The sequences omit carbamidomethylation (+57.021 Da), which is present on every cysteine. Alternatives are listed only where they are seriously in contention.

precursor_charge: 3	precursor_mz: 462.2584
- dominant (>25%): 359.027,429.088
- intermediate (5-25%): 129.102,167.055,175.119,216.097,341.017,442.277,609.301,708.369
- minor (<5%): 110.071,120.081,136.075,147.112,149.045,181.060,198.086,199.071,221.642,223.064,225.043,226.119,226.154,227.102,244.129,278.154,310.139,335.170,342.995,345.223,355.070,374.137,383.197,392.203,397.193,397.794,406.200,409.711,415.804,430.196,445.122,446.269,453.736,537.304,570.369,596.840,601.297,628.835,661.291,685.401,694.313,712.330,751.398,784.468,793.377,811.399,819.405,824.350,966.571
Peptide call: KPEM(ox)VVDKPGLR 0.90
PTMs: oxidation on M4 | Precursor error: -0.8 ppm | Matched intensity: 13% | Cleavages seen: 8 of 11 | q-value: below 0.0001 | Measured neutral mass: 1383.753 Da | Residues whose order the peaks leave open: E3-V5, G10-L11
Identified fragments: y1 = 175.119, y4 2+ = 221.642, b2 = 226.154, y3 = 345.223, y4 = 442.277, b5-CH4SO = 537.304, y5 = 570.369, y11-CH4SO 2+ = 596.840, b5 = 601.297, y11 2+ = 628.835, y6 = 685.401, b7-CH4SO = 751.398, y7 = 784.468, y9-CH4SO = 966.571

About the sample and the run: Protease: trypsin. MS2 spectra: HCD, acquired on Q Exactive.